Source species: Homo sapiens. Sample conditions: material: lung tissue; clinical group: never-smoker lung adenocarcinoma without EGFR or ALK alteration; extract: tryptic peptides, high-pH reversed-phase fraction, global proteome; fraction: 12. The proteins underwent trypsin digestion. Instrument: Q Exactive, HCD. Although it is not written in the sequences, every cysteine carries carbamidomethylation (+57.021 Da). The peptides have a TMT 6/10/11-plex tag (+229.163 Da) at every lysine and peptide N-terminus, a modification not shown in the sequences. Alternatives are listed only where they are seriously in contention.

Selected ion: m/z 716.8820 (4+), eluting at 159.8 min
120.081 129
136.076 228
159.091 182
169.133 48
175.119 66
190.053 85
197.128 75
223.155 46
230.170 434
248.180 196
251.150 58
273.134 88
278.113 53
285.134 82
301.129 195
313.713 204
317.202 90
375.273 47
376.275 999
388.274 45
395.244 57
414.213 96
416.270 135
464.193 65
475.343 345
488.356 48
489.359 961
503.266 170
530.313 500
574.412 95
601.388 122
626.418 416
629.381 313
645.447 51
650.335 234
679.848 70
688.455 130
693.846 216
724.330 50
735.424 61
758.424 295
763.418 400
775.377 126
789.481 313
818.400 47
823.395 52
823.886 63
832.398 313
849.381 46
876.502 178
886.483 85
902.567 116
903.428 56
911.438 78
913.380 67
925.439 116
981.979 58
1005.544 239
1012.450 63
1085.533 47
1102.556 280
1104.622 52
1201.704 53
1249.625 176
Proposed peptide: SVNVEQTDFHYNWLIYHLK (99%)
Mods: only the fixed ones
Calculated monoisotopic mass: 2863.5063 Da
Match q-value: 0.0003
Order not shown by the fragments: T7-D8
Peak labels:
m/z 376.275: y1
m/z 489.359: y2
m/z 626.418: y3
m/z 313.713: y3++
m/z 789.481: y4
m/z 395.244: y4++
m/z 902.567: y5
m/z 317.202: b1
m/z 416.270: b2
m/z 530.313: b3
m/z 629.381: b4
m/z 758.424: b5
m/z 886.483: b6
m/z 1102.556: b8
m/z 1249.625: b9
m/z 693.846: b10++
m/z 775.377: b11++
m/z 832.398: b12++
m/z 925.439: b13++
m/z 981.979: b14++
m/z 1085.533: b8-NH3
m/z 823.395: b12-H2O++
m/z 823.886: b12-NH3++
m/z 388.274: a2
m/z 601.388: a4
m/z 223.155: internal HL-CO
m/z 251.150: internal HL
m/z 273.134: internal HY-CO
m/z 278.113: internal YN
m/z 285.134: internal FH
m/z 301.129: internal HY
m/z 414.213: internal NWL
m/z 464.193: internal YNW
m/z 120.081: F immonium
m/z 136.076: Y immonium
m/z 159.091: W immonium
m/z 230.170: whole tag